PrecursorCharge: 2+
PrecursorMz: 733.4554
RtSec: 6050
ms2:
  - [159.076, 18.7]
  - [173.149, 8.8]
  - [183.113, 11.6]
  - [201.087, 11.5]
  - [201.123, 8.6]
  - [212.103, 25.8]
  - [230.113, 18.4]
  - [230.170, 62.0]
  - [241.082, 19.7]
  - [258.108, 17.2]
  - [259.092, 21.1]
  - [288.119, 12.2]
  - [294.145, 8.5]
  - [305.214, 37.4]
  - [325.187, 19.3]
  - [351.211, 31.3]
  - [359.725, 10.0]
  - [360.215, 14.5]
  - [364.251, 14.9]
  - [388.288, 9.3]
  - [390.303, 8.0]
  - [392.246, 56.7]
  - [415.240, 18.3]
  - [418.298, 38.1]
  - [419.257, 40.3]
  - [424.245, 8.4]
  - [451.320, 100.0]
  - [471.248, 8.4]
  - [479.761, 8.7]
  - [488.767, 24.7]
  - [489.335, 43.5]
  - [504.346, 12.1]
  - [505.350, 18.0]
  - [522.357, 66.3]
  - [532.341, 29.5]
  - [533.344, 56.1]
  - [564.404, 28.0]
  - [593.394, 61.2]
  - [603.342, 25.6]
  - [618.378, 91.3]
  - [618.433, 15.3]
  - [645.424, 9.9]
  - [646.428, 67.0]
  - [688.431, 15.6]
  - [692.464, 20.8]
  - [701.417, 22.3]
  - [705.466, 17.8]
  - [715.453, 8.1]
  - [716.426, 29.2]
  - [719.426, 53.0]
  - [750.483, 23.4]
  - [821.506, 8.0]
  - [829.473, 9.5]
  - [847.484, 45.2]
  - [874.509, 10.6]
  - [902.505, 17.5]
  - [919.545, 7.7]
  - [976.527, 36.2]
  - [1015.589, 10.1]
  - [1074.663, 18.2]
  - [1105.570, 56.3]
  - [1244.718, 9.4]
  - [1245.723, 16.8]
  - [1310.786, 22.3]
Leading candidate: [TMTpro]-SPNLWLK[TMTpro]
How sure: confident, 98%
Could also be: none close
Bond coverage: 5 of 6
Species: Homo sapiens
Observed mass: 1464.896 Da
Order not fixed by the main ion series: P2-N3
Labelled peaks:
| m/z | ion |
|---|---|
| 451.320 | y1 |
| 564.404 | y2 |
| 750.483 | y3 |
| 1074.663 | y6 |
| 392.246 | b1 |
| 603.342 | b3 |
| 716.426 | b4 |
| 902.505 | b5 |
| 1015.589 | b6 |
| 364.251 | a1 |
| 688.431 | a4 |
| 874.509 | a5 |
| 305.214 | intact tag |
Further peaks fit a co-eluting peptide: [TMTpro]-LAETQEEISAEVAAK[TMTpro], charge 3, m/z 733.08; its peaks: b2 489.335, y2 522.357, y3 593.394, b3 618.378, y4 692.464, b4 719.426, y5 821.506, b5 847.484, b6 976.527, b7 1105.570

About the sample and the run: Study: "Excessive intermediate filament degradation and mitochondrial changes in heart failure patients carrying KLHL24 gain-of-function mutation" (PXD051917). The sample material stems from Homo sapiens. Cardiomyocytes were lysed in SDS, reduced, alkylated, digested with trypsin, labelled with TMTpro, pooled and split into 20 high-pH fractions. FFPE heart tissue was digested label-free. Both were run on nanoLC C18 with Orbitrap Exploris 480 DDA. Digestion protease: trypsin. Mass spectrometer Orbitrap Exploris 480, fragmentation HCD.